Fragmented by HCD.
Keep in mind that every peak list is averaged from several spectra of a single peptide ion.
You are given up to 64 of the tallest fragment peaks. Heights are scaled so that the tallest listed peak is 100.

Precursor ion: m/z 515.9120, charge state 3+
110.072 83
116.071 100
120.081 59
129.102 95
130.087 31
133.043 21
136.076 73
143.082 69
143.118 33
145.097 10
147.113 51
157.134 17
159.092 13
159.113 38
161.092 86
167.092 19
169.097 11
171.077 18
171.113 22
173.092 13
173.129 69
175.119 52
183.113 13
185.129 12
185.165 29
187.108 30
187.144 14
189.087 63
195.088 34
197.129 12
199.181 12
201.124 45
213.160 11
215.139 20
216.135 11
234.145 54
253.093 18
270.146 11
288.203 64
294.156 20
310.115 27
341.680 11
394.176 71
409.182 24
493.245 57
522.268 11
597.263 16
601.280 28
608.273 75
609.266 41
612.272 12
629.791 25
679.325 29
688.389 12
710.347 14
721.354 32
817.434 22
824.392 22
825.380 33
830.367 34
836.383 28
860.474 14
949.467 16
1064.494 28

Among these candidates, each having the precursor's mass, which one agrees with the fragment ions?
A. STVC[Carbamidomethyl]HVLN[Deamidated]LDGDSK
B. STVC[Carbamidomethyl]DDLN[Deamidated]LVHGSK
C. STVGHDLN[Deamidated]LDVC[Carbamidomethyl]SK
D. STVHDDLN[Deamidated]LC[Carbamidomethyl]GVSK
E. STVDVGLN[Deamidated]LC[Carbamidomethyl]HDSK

(C)
Matches (b and y ions) = 5 for A, 5 for B, 16 for C, 5 for D and 5 for E.

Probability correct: 99%
Assigned peaks: y1-H2O at 129.102 | a2 at 161.092 | immonium H at 110.072 | y5 at 608.273 | y3 at 394.176 | internal TV-CO at 173.129 | b2 at 189.087 | y4 at 493.245 | y2 at 234.145 | y1 at 147.113 | internal TV at 201.124 | y5 M+1 at 609.266 | internal GH at 195.088 | b8 at 825.380 | y6 at 721.354 | y1-NH3 at 130.087 | y12++ at 679.325 | y10++ at 601.280 | y9 at 1064.494 | y7 at 836.383 | internal GHD at 310.115 | y11++ at 629.791 | internal VGHD at 409.182 | immonium C(cam) at 133.043 | internal VGH at 294.156 | internal GH-CO at 167.092 | b2-H2O at 171.077 | internal HD at 253.093 | y8 at 949.467 | b6 at 597.263 | b7 at 710.347 | internal TV-H2O at 183.113 | y2-H2O at 216.135 | b3-H2O at 270.146